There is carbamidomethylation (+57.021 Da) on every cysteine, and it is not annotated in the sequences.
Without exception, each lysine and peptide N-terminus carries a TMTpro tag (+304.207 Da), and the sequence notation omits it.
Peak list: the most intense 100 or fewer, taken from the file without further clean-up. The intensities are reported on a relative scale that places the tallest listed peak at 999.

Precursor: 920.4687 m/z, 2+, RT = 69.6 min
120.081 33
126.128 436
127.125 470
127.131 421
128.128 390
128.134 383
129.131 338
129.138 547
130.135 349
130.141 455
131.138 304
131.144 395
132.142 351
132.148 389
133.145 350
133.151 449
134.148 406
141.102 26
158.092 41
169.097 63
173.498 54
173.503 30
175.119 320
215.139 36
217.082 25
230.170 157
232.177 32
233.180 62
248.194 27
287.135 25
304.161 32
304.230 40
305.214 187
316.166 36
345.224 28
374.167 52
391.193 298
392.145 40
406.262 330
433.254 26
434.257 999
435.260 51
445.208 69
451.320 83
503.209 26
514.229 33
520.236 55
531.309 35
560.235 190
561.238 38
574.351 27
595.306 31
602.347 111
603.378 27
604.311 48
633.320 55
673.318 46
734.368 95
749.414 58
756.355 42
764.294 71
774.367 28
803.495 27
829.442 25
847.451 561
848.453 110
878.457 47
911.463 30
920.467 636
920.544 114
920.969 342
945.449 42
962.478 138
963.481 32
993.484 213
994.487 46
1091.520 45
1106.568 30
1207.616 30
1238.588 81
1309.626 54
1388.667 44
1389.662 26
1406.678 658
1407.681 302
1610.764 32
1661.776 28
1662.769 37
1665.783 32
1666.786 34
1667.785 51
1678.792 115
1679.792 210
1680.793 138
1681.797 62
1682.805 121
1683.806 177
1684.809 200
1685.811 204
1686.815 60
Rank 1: EPAFEDITLESER, probability 0.99
Mods: only the fixed ones; Backbone bonds with an ion: 12 of 12; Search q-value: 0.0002; Neutral mass: 1838.923 Da; Stretches of unproven order: none
Interpreted peaks: y1 = 175.12, y2 = 304.16, y3 = 391.19, y4 = 520.24, y5 = 633.32, y6 = 734.37, y7 = 847.45, y8 = 962.48, y9 = 1091.52, y10 = 1238.59, y11 = 1309.63, y12 = 1406.68, b1 = 434.26, b2 = 531.31, b3 = 602.35, b4 = 749.41, b5 = 878.46, b6 = 993.48, b7 = 1106.57, b8 = 1207.62, y1-NH3 = 158.09, y2-NH3 = 287.14, y3-NH3 = 374.17, y4-NH3 = 503.21, y7-H2O = 829.44, y8-NH3 = 945.45, y12-H2O = 1388.67, a1 = 406.26, a3 = 574.35, precursor-H2O(2+) = 911.46, precursor(2+) = 920.47, internal-PA-CO = 141.10, internal-PA = 169.10, internal-IT = 215.14, internal-ES = 217.08, internal-PAF = 316.17, internal-FED = 392.15, internal-PAFE = 445.21, internal-PAFED = 560.24, internal-PAFEDI = 673.32, immonium F = 120.08, whole tag = 305.21, reporter ion = 126.13, reporter ion = 127.13, reporter ion = 127.13, reporter ion = 128.13, reporter ion = 128.13, reporter ion = 129.13, reporter ion = 129.14, reporter ion = 130.14, reporter ion = 130.14, reporter ion = 131.14, reporter ion = 131.14, reporter ion = 132.14, reporter ion = 132.15, reporter ion = 133.15, reporter ion = 133.15, reporter ion = 134.15, b1 M+1 = 435.26, internal-PAFED M+1 = 561.24, y7 M+1 = 848.45, precursor(2+) M+1 = 920.97, y8 M+1 = 963.48, b6 M+1 = 994.49, y12-H2O M+1 = 1389.66, y12 M+1 = 1407.68

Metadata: The specimen is from Rattus norvegicus. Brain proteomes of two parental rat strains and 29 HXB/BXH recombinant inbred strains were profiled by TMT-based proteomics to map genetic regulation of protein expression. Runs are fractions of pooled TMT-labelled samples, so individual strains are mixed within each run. The peptides come from proteins digested with trypsin. The fragmentation method was HCD, and the measurements were made on Orbitrap Fusion.